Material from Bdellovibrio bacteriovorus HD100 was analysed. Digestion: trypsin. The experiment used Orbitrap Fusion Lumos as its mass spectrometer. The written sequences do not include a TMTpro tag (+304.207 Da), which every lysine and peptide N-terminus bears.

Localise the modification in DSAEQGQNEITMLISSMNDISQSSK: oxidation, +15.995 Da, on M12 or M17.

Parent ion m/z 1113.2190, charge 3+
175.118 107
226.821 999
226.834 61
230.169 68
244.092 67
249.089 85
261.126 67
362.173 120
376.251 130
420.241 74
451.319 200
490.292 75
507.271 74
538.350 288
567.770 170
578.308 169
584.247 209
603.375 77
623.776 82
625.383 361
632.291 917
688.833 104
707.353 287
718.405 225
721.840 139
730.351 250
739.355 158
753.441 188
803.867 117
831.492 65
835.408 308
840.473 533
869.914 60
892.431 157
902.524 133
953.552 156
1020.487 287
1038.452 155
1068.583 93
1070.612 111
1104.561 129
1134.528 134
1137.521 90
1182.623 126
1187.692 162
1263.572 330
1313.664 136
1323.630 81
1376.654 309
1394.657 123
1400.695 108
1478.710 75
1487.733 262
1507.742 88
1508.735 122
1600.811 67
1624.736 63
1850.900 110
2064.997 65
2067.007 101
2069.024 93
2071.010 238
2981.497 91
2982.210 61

The answer is M12, corresponding to DSAEQGQNEITM[Oxidation]LISSMNDISQSSK. ion(s): y9+ at 1313.664, y11+ at 1487.733 and b14+ at 1850.900 | fits: M12 | does not fit: M17.

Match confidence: 0.99
Marked peaks: y1+ (451.319); y2+ (538.350); y3+ (625.383); y4+ (753.441); y5+ (840.473); y6+ (953.552); y7+ (1068.583); y8+ (1182.623); y9+ (1313.664); y10+ (1400.695); y11+ (1487.733); y12+ (1600.811); b1+ (420.241); b2+ (507.271); b3+ (578.308); b4+ (707.353); b5+ (835.408); b6+ (892.431); b7+ (1020.487); b8+ (1134.528); b9+ (1263.572); b10+ (1376.654); b12+ (1624.736); b14+ (1850.900); int(NE) (244.092); int(TM[Oxidation]) (249.089); int(M[Oxidation]L) (261.126); int(ITM[Oxidation]) (362.173)
Probable second peptide in the scan: ANLDLASVVPELDMYDR [z=2] - y1+ (175.118); b2+ (490.292); y4+ (584.247); b3+ (603.375); b4+ (718.405); b6+ (902.524); y8+ (1038.452); y9+ (1137.521); b9+ (1187.692); y12+ (1394.657); y13+ (1507.742)